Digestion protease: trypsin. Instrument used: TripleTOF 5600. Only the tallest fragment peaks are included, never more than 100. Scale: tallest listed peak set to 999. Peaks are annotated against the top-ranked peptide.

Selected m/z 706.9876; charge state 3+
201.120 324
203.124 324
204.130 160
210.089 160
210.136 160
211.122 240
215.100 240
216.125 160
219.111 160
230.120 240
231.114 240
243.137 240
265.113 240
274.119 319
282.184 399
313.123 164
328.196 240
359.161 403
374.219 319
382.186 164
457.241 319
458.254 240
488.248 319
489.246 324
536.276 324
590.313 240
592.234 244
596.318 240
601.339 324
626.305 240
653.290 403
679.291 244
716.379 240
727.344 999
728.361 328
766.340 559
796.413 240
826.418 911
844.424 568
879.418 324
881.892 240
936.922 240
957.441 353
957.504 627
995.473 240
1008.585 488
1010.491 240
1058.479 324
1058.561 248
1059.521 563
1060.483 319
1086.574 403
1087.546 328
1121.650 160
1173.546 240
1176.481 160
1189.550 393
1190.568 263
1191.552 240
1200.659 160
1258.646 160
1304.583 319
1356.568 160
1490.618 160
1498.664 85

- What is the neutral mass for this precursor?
  Subtract 1.00728 from the m/z and multiply the result by 3: 2117.941 Da.

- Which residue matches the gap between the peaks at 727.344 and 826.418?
  With a residue mass of 99.068, valine (V) matches the gap of 99.074.

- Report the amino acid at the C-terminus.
  The residue is arginine (R).

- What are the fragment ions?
  727.344 y6, 826.418 y7, 1189.550 y10, 957.441 y8, 203.124 a2, 489.246 y4, 374.219 y3, 1304.583 y11, 231.114 b2, 626.305 y5

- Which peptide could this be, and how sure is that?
  VMQVNGWDMTMVTHDQAR (confidence 99%)

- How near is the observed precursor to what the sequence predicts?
  By calculation the m/z is 706.9888, which means an error of -1.7 ppm.

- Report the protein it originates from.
  Tax1-binding protein 3 (LOC110502506, A0A8C7LNV5), residues 105 to 122 (other genes whose proteins hold it: 1).

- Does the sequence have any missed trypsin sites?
  There are none.

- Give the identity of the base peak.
  m/z 727.344 is identified as y6, representing the last 6 residues (THDQAR), charge 1+.